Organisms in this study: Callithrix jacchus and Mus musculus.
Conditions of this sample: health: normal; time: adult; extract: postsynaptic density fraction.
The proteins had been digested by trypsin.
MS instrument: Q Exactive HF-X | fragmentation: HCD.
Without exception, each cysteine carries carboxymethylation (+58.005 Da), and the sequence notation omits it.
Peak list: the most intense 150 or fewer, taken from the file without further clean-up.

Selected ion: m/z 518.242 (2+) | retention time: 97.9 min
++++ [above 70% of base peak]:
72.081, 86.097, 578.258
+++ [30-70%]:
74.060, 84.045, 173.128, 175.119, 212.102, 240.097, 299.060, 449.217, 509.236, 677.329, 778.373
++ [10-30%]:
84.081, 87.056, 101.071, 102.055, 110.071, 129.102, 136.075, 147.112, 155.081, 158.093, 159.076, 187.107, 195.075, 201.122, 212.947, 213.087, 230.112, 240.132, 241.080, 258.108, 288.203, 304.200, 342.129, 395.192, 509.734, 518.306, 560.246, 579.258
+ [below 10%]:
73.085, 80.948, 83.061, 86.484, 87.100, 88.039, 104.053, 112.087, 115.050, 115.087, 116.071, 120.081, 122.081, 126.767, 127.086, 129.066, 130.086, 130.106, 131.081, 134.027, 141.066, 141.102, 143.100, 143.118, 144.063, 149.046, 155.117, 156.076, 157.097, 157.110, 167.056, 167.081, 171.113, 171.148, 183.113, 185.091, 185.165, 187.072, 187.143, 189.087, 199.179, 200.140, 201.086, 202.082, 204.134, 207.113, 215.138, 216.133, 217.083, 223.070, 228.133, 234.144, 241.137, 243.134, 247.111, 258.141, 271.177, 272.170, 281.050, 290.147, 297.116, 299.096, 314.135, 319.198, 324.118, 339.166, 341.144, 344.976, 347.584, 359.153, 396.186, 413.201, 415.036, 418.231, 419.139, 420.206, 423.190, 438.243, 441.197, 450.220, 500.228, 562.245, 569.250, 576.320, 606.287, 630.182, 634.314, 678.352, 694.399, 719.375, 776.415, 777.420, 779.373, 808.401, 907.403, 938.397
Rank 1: QETVECLR
Confidence: 99%
Chemical formula: C41H70N12O17S
Theoretical neutral mass: 1034.4703 Da
Backbone bonds with an ion: 7 of 7
Neutral mass: 1034.469 Da
Labelled peaks:
72.081 → V immonium
73.085 → V immonium isotope
74.060 → T immonium
84.045 → E-H2O immonium
86.097 → L/I immonium
87.100 → L/I immonium isotope
101.071 → a1+
102.055 → E immonium
112.087 → R-NH3 immonium
158.093 → y1-NH3+
173.128 → int TV-CO
175.119 → y1+
183.113 → int TV-H2O
201.122 → int TV
230.112 → a2+
240.097 → b2-H2O+
241.080 → b2-NH3+
258.108 → b2+
271.177 → y2-NH3+
288.203 → y2+
339.166 → y5++
341.144 → b3-H2O+
342.129 → b3-NH3+
359.153 → b3+
441.197 → b4-NH3+
449.217 → y3+
450.220 → y3+ isotope
509.236 → precursor-H2O++
509.734 → precursor-H2O++ isotope
560.246 → y4-H2O+
569.250 → b5-H2O+
578.258 → y4+
579.258 → y4+ isotope
677.329 → y5+
778.373 → y6+
779.373 → y6+ isotope
907.403 → y7+